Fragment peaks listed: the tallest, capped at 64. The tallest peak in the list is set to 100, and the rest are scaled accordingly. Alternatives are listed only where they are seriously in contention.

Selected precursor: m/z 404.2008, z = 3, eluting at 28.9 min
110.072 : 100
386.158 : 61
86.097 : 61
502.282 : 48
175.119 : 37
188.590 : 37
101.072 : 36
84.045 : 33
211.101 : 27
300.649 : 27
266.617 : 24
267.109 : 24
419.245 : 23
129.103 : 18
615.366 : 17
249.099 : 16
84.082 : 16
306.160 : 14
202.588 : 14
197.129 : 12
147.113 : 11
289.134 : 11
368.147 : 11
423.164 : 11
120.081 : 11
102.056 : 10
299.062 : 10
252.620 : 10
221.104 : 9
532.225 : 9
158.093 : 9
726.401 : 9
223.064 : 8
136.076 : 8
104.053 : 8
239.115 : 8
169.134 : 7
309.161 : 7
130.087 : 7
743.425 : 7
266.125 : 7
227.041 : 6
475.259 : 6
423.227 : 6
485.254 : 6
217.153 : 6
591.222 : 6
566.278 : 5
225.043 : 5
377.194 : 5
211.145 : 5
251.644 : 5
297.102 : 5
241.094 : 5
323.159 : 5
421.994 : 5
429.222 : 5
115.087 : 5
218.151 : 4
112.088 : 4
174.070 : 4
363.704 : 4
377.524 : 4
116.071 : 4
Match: HEHQLM(+15.99)LMR - 99%
Chemical formula: C50H83N17O14S2 | Theoretical neutral mass: 1209.5747 Da | Error: +4.9 ppm | Cleavages seen: 7 of 8 | Protein match: Paraspeckle component 1 (PSPC1, Q8WXF1) | Location: 313-321 | Precursor neutral mass: 1209.581 Da
Fragment annotation: y1 (175.119), y2 (306.160), y3 (419.245), y4 (566.278), b2 (267.109), b3(2+) (202.588), b4 (532.225), b4(2+) (266.617), b5(2+) (323.159), y1-NH3 (158.093), y2-NH3 (289.134), y4-CH4SO (502.282), y5-CH4SO (615.366), y6-CH4SO (743.425), b2-H2O (249.099), b3-H2O (386.158), a2 (239.115), int(HQ) (266.125), imm E-H2O (84.045), imm L/I (86.097), imm Q (101.072), imm E (102.056), imm M (104.053), imm H (110.072), imm R-NH3 (112.088)

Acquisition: The sample was taken from Homo sapiens. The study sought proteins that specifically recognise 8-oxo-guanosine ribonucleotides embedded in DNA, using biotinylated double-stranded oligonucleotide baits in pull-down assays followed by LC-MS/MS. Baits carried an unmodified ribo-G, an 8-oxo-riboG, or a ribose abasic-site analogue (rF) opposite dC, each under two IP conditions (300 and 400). The sample: treatment: bait: dsDNA with 8-oxo-riboG. Proteins were cut into peptides with trypsin. Which instrument and fragmentation? Q Exactive and HCD.